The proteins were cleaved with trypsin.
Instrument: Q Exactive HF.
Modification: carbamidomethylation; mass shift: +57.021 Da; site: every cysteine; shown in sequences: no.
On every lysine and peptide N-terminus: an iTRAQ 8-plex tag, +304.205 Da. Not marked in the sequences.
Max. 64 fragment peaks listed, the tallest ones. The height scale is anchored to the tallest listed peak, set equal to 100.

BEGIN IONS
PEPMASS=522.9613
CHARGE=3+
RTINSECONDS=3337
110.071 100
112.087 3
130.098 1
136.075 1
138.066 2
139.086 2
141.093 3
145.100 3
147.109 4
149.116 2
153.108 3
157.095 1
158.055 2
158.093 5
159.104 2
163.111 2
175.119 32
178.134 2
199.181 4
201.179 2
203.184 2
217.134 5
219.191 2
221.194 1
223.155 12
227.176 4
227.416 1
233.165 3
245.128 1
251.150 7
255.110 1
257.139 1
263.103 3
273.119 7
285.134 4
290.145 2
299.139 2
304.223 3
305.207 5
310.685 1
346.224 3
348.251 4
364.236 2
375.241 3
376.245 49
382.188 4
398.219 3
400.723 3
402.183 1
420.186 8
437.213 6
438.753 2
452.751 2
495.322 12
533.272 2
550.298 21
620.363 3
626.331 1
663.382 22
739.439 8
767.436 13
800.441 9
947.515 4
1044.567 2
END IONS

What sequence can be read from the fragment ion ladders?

At charge 3+, a precursor m/z of 522.9613 gives a neutral mass of 1565.862 Da.

y ladder from the C-terminus, baseline water + proton = 19.018:
y1 175.119: +156.101 = R
y2 290.145: +115.026 = D
y3 437.213: +147.068 = F
y4 550.298: +113.085 = L/I
y5 663.382: +113.084 = L/I
y6 800.441: +137.059 = H
y7 947.515: +147.074 = F
y8 1044.567: +97.052 = P
From the last y ion to the whole peptide (MH+): 522.30 = a gap that fits A + F, after taking off the terminal +304.21 (order open)

The b series goes from the N-terminus, and its starting value is a proton (1.007):
b1 376.245: +375.238 = A with the terminal +304.21
b3 620.363: +244.118 = a gap that fits F + P, or L/I + M (order open)
b4 767.436: +147.073 = F

The complement of y 1044.567 lies 147.06 from b 376.245: F

AFPFHIIFDR matches; calculated mass 1565.866 Da. The mass differences alone cannot distinguish L from I.

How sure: very strong, 99%
Ions assigned: imm(H) (110.071) | imm(R-17) (112.087) | y1-17 (158.093) | y1 (175.119) | II-28 internal (199.181) | FP-28 internal (217.134) | HI-28 internal (223.155) | II internal (227.176) | FP internal (245.128) | HI internal (251.150) | FH-28 internal (257.139) | FD internal (263.103) | y2-17 (273.119) | FH internal (285.134) | y2 (290.145) | a1 (348.251) | HII internal (364.236) | b1 (376.245) | PFH internal (382.188) | FHI internal (398.219) | y6^2+ (400.723) | y3-17 (420.186) | y3 (437.213) | b5^2+ (452.751) | a2 (495.322) | y4-17 (533.272) | y4 (550.298) | b3 (620.363) | y5 (663.382) | a4 (739.439) | b4 (767.436) | y6 (800.441) | y7 (947.515) | y8 (1044.567)